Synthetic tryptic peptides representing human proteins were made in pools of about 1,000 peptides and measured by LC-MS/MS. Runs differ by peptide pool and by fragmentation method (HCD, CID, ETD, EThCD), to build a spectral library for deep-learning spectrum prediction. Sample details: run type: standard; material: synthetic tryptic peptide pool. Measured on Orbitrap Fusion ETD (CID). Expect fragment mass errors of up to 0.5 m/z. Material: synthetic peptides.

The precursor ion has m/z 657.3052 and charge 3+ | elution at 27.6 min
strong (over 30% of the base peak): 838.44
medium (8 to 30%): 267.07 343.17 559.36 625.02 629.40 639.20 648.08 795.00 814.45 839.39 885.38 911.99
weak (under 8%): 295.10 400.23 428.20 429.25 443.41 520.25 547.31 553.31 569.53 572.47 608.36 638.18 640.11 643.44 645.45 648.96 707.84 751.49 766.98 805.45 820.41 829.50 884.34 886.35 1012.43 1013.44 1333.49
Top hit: FFSSSEFVQHRC[+57.0215]DPAR (0.99)
Mods: carbamidomethylation on C12 | Mass error: +1.9 ppm | Backbone bonds with an ion: 8 of 15 | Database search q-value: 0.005 | Observed mass: 1968.894 Da | Residues the ladder does not order: F7-V8, Q9-D13, P14-R16
Fragment annotation: 838.44 [y14++], 814.45 [b13++ or b7-H2O+], 795.00 [y13++], 267.07 [a2+], 343.17 [y3+], 559.36 [y14+++], 911.99 [y15++], 751.49 [y12++], 643.44 [y10++], 829.50 [y14-H2O++], 707.84 [y11++], 608.36 [y15+++], 295.10 [b2+], 805.45 [b13-H2O++], 520.25 [y8++]